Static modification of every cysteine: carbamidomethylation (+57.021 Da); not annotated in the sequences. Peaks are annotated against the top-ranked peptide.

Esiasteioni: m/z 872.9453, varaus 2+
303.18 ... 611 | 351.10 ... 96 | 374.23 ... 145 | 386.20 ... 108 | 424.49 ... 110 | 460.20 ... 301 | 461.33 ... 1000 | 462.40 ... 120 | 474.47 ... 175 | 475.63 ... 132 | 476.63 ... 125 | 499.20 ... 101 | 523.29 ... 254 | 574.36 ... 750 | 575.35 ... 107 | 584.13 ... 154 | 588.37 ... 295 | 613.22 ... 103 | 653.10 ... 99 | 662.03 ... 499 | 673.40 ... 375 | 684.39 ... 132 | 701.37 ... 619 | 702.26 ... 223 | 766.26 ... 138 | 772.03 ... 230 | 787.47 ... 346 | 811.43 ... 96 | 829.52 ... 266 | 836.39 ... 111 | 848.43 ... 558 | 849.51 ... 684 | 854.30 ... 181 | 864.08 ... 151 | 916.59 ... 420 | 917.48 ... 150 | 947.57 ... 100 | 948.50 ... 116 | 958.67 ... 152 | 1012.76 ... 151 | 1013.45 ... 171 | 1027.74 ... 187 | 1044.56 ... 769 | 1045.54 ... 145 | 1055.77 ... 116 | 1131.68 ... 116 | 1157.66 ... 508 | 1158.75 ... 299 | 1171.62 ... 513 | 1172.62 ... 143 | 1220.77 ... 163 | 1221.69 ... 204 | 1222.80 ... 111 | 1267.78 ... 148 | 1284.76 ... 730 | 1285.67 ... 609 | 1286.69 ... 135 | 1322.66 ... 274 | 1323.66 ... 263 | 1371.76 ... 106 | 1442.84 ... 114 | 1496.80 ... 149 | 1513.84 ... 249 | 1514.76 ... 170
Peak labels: 303.18 [y3 +AGR], 374.23 [y4 +A], 461.33 [y5 +S], 574.36 [y6 +I], 673.40 [y7 +V], 787.47 [y8 +N], 916.59 [y9 +E], 1044.56 [y10 +Q], 1157.66 [y11 +L], 1285.67 [y12 +Q], 772.03 [y14^2 +WA], 460.20 [b4], 588.37 [b5 +Q], 701.37 [b6 +L], 829.52 [b7 +Q], 1171.62 [b10 +ENV], 1284.76 [b11 +I], 1371.76 [b12 +S], 1442.84 [b13 +A], 1513.84 [b14 +A], 684.39 [b6-NH3], 811.43 [b7-H2O], 1496.80 [b14-NH3], 864.08 [precursor-H2O^2], 462.40 [y5 iso1], 575.35 [y6 iso1], 702.26 [b6 iso1], 917.48 [y9 iso1], 1045.54 [y10 iso1], 1158.75 [y11 iso1], 1172.62 [b10 iso1], 1286.69 [y12 iso1], 1514.76 [b14 iso1]
Ranking:
  AMWAQLQENVISAAGR, 99%
PTMs: none | Elemental formula: C75H121N23O23S | Precursor error: +2.0 ppm | Share of listed intensity explained: 65% | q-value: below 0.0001 | Source protein: Lipoprotein (H641_08295, U1GEX4) | Measured neutral mass: 1743.876 Da

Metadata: Sample species: Cutibacterium granulosum DSM 20700. Protein cleavage by trypsin. Recorded with CID fragmentation (instrument: Orbitrap Fusion Lumos). Expect fragment mass errors of up to 0.5 m/z.